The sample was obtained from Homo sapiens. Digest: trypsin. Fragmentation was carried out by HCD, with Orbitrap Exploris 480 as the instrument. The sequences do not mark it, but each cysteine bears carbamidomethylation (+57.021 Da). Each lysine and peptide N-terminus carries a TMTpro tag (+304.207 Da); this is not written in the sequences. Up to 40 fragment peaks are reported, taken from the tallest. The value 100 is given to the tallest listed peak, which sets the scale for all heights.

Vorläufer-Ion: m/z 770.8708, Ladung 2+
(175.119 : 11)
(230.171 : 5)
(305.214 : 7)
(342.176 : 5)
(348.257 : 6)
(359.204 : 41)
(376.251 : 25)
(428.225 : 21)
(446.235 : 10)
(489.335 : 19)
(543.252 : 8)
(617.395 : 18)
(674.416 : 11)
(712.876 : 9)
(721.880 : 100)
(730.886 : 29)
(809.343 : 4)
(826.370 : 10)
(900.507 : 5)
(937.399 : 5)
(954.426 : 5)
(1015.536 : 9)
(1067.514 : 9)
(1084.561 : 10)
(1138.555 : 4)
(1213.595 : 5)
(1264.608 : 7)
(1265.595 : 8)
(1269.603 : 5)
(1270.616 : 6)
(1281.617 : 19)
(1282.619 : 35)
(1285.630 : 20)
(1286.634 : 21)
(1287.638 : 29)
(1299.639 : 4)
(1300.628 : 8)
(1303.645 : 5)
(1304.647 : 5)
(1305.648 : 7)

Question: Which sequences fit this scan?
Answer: {"AIQGPEDS(+79.97)PSR": "99%"}

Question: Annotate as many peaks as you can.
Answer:
- prec-98^2, 721.880
- y3, 359.204
- b1, 376.251
- y4-98, 428.225
- b2, 489.335
- b3, 617.395
- b4, 674.416
- y1, 175.119
- y8-98, 826.370
- b8-98, 1084.561
- y10-98, 1067.514
- b7, 1015.536
- y5-98, 543.252
- tag ion, 305.214
- a1, 348.257
- y3-17, 342.176
- y9-98, 954.426
- b6, 900.507

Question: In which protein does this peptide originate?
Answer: Myeloid leukemia factor 2 (MLF2, Q15773), residues 231 to 241.

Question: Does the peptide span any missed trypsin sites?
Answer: No missed sites.

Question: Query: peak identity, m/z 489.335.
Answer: The signal at m/z 489.335 is annotated b2: the first 2 residues (AI), charge 1+.